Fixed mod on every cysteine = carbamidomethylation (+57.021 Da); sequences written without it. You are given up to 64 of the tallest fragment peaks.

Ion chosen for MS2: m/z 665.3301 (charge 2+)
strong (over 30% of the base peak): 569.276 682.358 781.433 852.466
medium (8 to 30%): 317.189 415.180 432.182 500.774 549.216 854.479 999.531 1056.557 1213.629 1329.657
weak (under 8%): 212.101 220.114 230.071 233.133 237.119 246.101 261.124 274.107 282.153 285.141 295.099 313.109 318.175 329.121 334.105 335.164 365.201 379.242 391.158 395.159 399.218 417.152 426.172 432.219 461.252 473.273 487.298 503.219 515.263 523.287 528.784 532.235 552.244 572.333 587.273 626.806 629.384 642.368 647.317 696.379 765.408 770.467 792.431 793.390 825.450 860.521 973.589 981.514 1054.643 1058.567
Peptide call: DGTGFAVIHDAAR (near certain)
PTMs: none
Formula: C57H88N18O19
Calculated mass: 1328.6473 Da
Error: -1.3 ppm
Intensity explained: 61%
Backbone bonds with an ion: 8 of 12
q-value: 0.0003
Protein match: Cyclin-dependent kinase 4 inhibitor C (Cdkn2c, Q60772)
Residues: 67-79
Protein's organism: Mus musculus
Precursor neutral mass: 1328.646 Da
Order taken from the database: D1-T3, A11-R13
Fragment assignments:
b3 274.107
b4-H2O 313.109
y3 317.189
y4 432.219
y10++ 528.784
y5-NH3 552.244
y5 569.276
y6 682.358
y7 781.433
y8 852.466
y9-H2O 981.514
y9 999.531
y10 1056.557
prec 1329.657

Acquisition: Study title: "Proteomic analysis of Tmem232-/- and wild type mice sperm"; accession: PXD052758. Sample origin: Mus musculus. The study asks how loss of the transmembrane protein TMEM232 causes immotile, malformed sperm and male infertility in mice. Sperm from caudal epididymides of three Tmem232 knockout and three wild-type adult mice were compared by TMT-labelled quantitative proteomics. Sample details: material: sperm from caudal epididymis; time: 8 weeks old; multiplexed genotypes: Tmem232 knockout and wild type. The sample was digested using trypsin. What were the spectra measured on? timsTOF Pro. Where isotope peaks gave a fragment's charge, it was converted to its singly charged m/z.